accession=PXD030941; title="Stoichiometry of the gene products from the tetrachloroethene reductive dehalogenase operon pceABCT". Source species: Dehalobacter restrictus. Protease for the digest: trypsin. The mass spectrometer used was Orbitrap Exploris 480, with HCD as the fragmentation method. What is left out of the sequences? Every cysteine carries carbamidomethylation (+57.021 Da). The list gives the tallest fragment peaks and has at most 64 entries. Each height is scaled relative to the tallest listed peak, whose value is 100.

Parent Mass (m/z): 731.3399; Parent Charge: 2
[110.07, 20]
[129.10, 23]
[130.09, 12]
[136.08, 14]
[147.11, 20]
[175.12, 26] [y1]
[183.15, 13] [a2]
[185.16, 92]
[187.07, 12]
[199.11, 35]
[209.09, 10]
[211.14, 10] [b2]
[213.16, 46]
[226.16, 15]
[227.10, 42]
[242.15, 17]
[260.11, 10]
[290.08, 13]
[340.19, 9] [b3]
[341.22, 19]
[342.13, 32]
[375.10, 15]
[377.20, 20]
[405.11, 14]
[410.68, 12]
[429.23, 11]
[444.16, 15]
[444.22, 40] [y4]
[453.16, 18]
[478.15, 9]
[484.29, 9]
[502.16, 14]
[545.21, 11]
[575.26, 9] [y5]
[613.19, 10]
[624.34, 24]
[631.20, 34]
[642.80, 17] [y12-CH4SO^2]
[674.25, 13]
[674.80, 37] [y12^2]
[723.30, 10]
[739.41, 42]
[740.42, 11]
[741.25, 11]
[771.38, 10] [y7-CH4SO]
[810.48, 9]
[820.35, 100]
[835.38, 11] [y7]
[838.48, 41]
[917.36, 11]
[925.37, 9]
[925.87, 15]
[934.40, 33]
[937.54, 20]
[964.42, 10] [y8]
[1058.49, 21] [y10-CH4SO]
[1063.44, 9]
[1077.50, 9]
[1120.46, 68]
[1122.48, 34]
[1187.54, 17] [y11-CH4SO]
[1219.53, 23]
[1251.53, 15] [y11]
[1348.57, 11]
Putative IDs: {"LPEGTEM(ox)IMPGDR": 0.98}
Modifications: oxidation on M7
Formula: C60H100N16O22S2
Calculated mass: 1460.6640 Da
Matched intensity: 18%
Bond coverage: 8 of 12
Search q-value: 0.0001
Source protein: Elongation factor Tu (tuf, A0A857DGL7)
Position in protein: 350-362
Organism: Dehalobacter restrictus
Observed mass: 1460.665 Da
Further peaks fit a co-eluting peptide: RLVDSPAVVLSSYGTHSM(ox)QK/3 at m/z 731.04, with y1 147.11, b4 484.29, b7 739.41, b8 838.48, b9 937.54